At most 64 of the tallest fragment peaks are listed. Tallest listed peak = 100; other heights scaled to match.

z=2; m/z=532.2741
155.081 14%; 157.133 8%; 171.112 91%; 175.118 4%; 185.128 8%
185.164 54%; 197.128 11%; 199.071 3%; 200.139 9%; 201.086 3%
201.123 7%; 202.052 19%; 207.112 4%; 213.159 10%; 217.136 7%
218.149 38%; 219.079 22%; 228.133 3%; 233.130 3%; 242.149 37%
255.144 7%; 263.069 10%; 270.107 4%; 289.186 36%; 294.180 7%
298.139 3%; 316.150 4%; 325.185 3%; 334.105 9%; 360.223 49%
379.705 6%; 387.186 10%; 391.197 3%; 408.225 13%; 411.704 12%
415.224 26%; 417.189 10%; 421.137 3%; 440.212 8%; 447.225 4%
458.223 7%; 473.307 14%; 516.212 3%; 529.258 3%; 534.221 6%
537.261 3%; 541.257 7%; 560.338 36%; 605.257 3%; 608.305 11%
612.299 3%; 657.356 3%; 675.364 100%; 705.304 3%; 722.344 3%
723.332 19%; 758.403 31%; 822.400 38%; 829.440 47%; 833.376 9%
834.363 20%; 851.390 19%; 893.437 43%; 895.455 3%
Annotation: [(218.149, "y2"), (289.186, "y3"), (360.223, "y4"), (473.307, "y5"), (560.338, "y6"), (675.364, "y7"), (822.400, "y8"), (411.704, "y8++"), (893.437, "y9"), (447.225, "y9++"), (171.112, "b2"), (242.149, "b3"), (200.139, "y2-H2O"), (201.123, "y2-NH3"), (657.356, "y7-H2O"), (758.403, "y8-CH4SO"), (379.705, "y8-CH4SO++"), (829.440, "y9-CH4SO"), (415.224, "y9-CH4SO++"), (325.185, "b4-CH4SO"), (440.212, "b5-CH4SO"), (157.133, "int. LA-CO"), (185.128, "int. LA"), (219.079, "int. AM(ox)"), (263.069, "int. M(ox)D"), (298.139, "int. DSI-H2O"), (316.150, "int. DSI"), (334.105, "int. AM(ox)D"), (387.186, "int. DSIA"), (421.137, "int. AM(ox)DS")]
Peptide: GLAM(ox)DSIAAAK - 99%
Modifications: oxidation on M4; Formula: C44H78N12O16S; Explained intensity: 71%; Neutral mass: 1062.534 Da; Order not fixed by the main ion series: G1-L2, A10-K11

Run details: Cleaved with trypsin. The data come from Q Exactive.